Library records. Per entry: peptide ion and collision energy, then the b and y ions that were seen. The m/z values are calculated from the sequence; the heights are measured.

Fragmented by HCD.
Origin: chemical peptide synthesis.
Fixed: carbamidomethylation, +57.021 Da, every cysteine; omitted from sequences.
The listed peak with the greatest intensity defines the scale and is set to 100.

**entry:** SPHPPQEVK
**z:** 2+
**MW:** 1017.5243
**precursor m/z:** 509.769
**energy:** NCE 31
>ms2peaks
  147.113[12] <y1>
  185.092[5] <b2>
  246.181[16] <y2>
  300.671[1] <y5^2+>
  322.151[23] <b3>
  322.661[1] <b6^2+>
  349.198[23] <y6^2+>
  375.224[1] <y3>
  387.182[3] <b7^2+>
  417.727[100] <y7^2+>
  419.204[1] <b4>
  466.253[4] <y8^2+>
  503.282[1] <y4>
  600.335[13] <y5>
  644.315[2] <b6>
  697.388[87] <y6>
  773.358[7] <b7>
  834.447[8] <y7>
  872.426[3] <b8>
//

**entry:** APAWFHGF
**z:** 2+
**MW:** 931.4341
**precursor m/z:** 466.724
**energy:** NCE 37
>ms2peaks
  166.086[15] <y1>
  169.097[43] <b2>
  223.108[9] <y2>
  240.134[6] <b3>
  360.167[100] <y3>
  431.206[15] <y7^2+>
  507.235[26] <y4>
  573.282[1] <b5>
  693.314[22] <y5>
  764.352[36] <y6>
  861.404[3] <y7>
//

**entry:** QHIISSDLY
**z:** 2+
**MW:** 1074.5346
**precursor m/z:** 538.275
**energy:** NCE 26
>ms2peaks
  182.081[100] <y1>
  266.125[7] <b2>
  290.166[1] <b5^2+>
  295.165[22] <y2>
  379.209[12] <b3>
  391.196[15] <b7^2+>
  410.192[1] <y3>
  447.738[4] <b8^2+>
  492.293[12] <b4>
  579.325[5] <b5>
  584.256[2] <y5>
  666.357[3] <b6>
  781.384[84] <b7>
  894.468[64] <b8>
//

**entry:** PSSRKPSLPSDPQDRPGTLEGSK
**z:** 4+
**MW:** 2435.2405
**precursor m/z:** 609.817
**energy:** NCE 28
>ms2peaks
  147.113[2] <y1>
  185.092[3] <b2>
  291.166[5] <y3>
  327.190[4] <b6^2+>
  370.706[3] <b7^2+>
  427.248[40] <b8^2+>
  472.762[1] <y9^2+>
  475.775[2] <b9^2+>
  519.291[2] <b10^2+>
  528.594[31] <y15^3+>
  533.293[1] <y5>
  556.320[13] <b5>
  566.288[2] <y16^3+>
  576.804[69] <b11^2+>
  594.304[2] <y11^2+>
  627.650[10] <y18^3+>
  642.831[100] <y12^2+>
  673.020[1] <b19^3+>
  700.344[3] <y13^2+>
  716.034[6] <b20^3+>
  735.042[4] <b21^3+>
  743.860[9] <y14^2+>
  746.873[2] <b14^2+>
  764.052[3] <b22^3+>
  788.415[2] <y8>
  792.387[83] <y15^2+>
  848.929[5] <y16^2+>
  853.489[10] <b8>
  892.445[3] <y17^2+>
  940.971[2] <y18^2+>
//

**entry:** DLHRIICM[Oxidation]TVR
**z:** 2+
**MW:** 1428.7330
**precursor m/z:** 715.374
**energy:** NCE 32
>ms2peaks
  175.119[74] <y1>
  274.187[11] <y2>
  366.177[9] <b3>
  375.235[7] <y3>
  454.738[6] <y7^2+>
  454.742[6] <b7^2+>
  522.270[15] <y4>
  522.278[15] <b4>
  578.784[7] <b9^2+>
  601.318[7] <y9^2+>
  635.362[8] <b5>
  657.860[100] <y10^2+>
  748.446[10] <b6>
  795.385[7] <y6>
  908.469[16] <y7>
  908.477[16] <b7>
//

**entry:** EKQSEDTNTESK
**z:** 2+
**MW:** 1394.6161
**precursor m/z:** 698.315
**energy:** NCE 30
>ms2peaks
  147.113[23] <y1>
  234.145[42] <y2>
  258.145[16] <b2>
  363.187[6] <y3>
  386.203[36] <b3>
  464.235[12] <y4>
  473.235[3] <b4>
  578.278[11] <y5>
  633.794[25] <y11^2+>
  679.326[27] <y6>
  717.305[3] <b6>
  794.353[29] <y7>
  923.395[20] <y8>
  1010.427[100] <y9>
  1138.486[77] <y10>
  1162.486[5] <b10>
  1249.518[5] <b11>
//

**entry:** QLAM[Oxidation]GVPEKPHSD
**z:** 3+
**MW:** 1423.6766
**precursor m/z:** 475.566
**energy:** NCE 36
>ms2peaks
  134.045[4] <y1>
  221.077[16] <y2>
  242.150[5] <b2>
  313.187[6] <b3>
  358.136[29] <y3>
  405.193[58] <y7^2+>
  454.727[1] <y8^2+>
  455.188[100] <y4>
  460.222[2] <b4>
  517.244[4] <b5>
  556.756[1] <y10^2+>
  583.283[25] <y5>
  592.274[1] <y11^2+>
  712.326[13] <y6>
  809.379[68] <y7>
  908.447[1] <y8>
  965.469[4] <y9>
//

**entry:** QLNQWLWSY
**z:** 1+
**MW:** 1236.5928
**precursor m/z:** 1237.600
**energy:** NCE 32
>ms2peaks
  242.150[38] <b2>
  356.193[100] <b3>
  455.193[8] <y3>
  484.251[38] <b4>
  670.331[35] <b5>
  783.415[34] <b6>
  969.494[9] <b7>
  1056.526[7] <b8>
//